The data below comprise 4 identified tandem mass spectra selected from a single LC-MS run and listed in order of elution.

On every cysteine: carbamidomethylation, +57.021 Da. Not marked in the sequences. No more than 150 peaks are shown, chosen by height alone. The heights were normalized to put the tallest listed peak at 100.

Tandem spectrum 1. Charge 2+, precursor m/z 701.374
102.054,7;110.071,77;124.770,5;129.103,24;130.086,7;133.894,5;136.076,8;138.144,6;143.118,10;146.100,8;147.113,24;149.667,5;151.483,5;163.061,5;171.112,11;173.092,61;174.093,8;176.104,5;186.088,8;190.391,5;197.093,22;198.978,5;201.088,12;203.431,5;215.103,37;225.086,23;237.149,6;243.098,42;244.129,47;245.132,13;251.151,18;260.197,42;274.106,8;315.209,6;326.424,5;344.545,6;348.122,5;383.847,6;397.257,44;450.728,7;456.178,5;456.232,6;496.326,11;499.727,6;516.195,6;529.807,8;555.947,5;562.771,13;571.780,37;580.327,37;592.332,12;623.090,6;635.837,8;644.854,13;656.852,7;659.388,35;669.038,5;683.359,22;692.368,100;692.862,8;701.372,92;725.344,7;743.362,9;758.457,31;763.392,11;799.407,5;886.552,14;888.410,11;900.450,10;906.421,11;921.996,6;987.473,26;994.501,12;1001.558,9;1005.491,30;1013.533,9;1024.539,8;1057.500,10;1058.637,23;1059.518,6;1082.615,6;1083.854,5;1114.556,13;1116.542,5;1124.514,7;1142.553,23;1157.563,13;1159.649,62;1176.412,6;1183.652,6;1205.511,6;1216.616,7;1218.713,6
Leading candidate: (+42.01)-AETGDKVYVHLK
Confidence in the match: very high, 99%
What each peak is: {"102.054": "imm E", "110.071": "imm H", "129.103": "y1-H2O", "130.086": "y1-NH3", "136.076": "imm Y", "147.113": "y1", "215.103": "a2", "225.086": "b2-H2O", "243.098": "b2", "244.129": "DK internal", "245.132": "DK internal M+1", "251.151": "HL internal", "260.197": "y2", "274.106": "TGD internal", "397.257": "y3", "496.326": "y4", "516.195": "b5", "529.807": "y9++", "562.771": "b10-H2O++", "571.780": "b10++", "580.327": "y10++", "644.854": "y11++", "659.388": "y5", "692.368": "precursor-H2O++", "701.372": "precursor++", "725.344": "b7-H2O", "743.362": "b7", "758.457": "y6", "886.552": "y7", "888.410": "b8-H2O", "906.421": "b8", "987.473": "b9-H2O", "1005.491": "b9", "1114.556": "a10", "1142.553": "b10", "1159.649": "y10"}

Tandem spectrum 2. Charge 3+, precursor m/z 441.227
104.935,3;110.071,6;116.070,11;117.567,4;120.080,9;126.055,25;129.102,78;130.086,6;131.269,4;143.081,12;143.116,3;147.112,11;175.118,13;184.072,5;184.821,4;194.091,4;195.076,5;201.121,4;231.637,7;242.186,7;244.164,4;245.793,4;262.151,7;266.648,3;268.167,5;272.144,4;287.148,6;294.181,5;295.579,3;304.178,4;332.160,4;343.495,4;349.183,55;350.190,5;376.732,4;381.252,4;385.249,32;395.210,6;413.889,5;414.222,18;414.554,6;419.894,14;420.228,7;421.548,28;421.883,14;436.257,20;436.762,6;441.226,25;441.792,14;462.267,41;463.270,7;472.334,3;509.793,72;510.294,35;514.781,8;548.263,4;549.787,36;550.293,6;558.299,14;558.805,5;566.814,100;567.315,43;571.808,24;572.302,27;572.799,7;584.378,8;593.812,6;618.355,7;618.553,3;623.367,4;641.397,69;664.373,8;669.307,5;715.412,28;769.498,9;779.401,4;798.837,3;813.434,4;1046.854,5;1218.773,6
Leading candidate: (+42.01)-M(+15.99)NFRPGVLSSR
Confidence in the match: very high, 99%
What each peak is: {"120.080": "imm F", "175.118": "y1", "231.637": "y4++", "262.151": "y2", "332.160": "y3-NH3", "349.183": "y3", "350.190": "y3 M+1", "419.894": "precursor-CH4SO+++", "420.228": "precursor-CH4SO+++ M+1", "436.257": "y8++", "436.762": "y8++ M+1", "441.226": "precursor+++", "462.267": "y4", "463.270": "y4 M+1", "509.793": "y9++", "510.294": "y9++ M+1", "558.299": "y10-NH3++", "558.805": "y10-NH3++ M+1", "566.814": "y10++", "567.315": "y10++ M+1", "618.355": "y6", "715.412": "y7"}

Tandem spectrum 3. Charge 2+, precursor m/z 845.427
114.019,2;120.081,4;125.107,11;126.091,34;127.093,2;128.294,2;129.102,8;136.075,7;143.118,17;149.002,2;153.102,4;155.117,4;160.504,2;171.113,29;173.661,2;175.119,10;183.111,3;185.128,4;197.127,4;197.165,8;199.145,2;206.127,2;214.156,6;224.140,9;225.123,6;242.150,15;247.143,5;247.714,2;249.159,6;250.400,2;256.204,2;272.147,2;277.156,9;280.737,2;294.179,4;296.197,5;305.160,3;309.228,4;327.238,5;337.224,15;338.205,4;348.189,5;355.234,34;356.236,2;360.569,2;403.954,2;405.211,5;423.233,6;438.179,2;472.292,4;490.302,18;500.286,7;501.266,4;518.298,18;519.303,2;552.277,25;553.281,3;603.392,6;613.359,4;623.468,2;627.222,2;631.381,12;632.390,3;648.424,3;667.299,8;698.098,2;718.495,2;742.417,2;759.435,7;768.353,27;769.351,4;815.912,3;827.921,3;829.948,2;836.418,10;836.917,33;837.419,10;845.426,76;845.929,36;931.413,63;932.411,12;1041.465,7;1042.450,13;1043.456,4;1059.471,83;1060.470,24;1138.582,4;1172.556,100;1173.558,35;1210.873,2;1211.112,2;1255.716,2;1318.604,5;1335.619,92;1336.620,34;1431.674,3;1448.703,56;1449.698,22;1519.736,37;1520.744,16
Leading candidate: (+42.01)-KALYLQYTDETFR
Confidence in the match: very high, 99%
What each peak is: {"120.081": "imm F", "136.075": "imm Y", "143.118": "a1", "171.113": "b1", "175.119": "y1", "185.128": "AL internal", "214.156": "a2", "224.140": "b2-H2O", "225.123": "b2-NH3", "242.150": "b2", "249.159": "LY-CO internal", "277.156": "LY internal", "305.160": "y2-NH3", "327.238": "a3", "337.224": "b3-H2O", "338.205": "b3-NH3", "348.189": "ALY internal", "355.234": "b3", "356.236": "b3 M+1", "405.211": "YLQ internal", "423.233": "y3", "490.302": "a4", "500.286": "b4-H2O", "501.266": "b4-NH3", "518.298": "b4", "519.303": "b4 M+1", "552.277": "y4", "553.281": "y4 M+1", "631.381": "b5", "632.390": "b5 M+1", "667.299": "y5", "742.417": "b6-NH3", "759.435": "b6", "768.353": "y6", "769.351": "y6 M+1", "836.418": "precursor-H2O++", "836.917": "precursor-NH3++", "837.419": "precursor-NH3++ M+1", "845.426": "precursor++", "845.929": "precursor++ M+1", "931.413": "y7", "932.411": "y7 M+1", "1041.465": "y8-H2O", "1042.450": "y8-NH3", "1043.456": "y8-NH3 M+1", "1059.471": "y8", "1060.470": "y8 M+1", "1138.582": "b9", "1172.556": "y9", "1173.558": "y9 M+1", "1318.604": "y10-NH3", "1335.619": "y10", "1336.620": "y10 M+1", "1431.674": "y11-NH3", "1448.703": "y11", "1449.698": "y11 M+1", "1519.736": "y12", "1520.744": "y12 M+1"}

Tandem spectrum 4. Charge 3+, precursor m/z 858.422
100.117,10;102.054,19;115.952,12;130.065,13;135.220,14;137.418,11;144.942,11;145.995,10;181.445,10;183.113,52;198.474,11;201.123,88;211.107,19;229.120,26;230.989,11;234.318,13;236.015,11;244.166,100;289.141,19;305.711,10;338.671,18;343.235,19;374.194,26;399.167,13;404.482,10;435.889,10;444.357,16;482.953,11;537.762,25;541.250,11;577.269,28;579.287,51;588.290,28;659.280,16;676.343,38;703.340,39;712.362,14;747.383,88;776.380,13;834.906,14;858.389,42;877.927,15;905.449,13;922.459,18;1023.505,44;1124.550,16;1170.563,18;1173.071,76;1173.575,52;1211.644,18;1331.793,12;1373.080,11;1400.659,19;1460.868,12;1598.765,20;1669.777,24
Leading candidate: (+42.01)-SVPPSASHVAPTETFTYEWTVPK
Confidence in the match: high, 90%
What each peak is: {"102.054": "a1", "201.123": "a2", "211.107": "b2-H2O", "229.120": "b2", "244.166": "y2", "343.235": "y3", "577.269": "y9-NH3++", "579.287": "PSASHV internal", "905.449": "y7-NH3", "922.459": "y7", "1023.505": "y8", "1124.550": "y20++", "1170.563": "y9", "1173.071": "y21++", "1173.575": "y21++ M+1", "1400.659": "y11", "1598.765": "y13", "1669.777": "y14"}

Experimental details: This one is from Homo sapiens. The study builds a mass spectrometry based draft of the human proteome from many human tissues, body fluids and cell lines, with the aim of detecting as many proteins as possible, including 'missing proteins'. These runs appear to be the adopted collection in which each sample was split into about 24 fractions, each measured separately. The protease here was trypsin. Fragmentation method: HCD.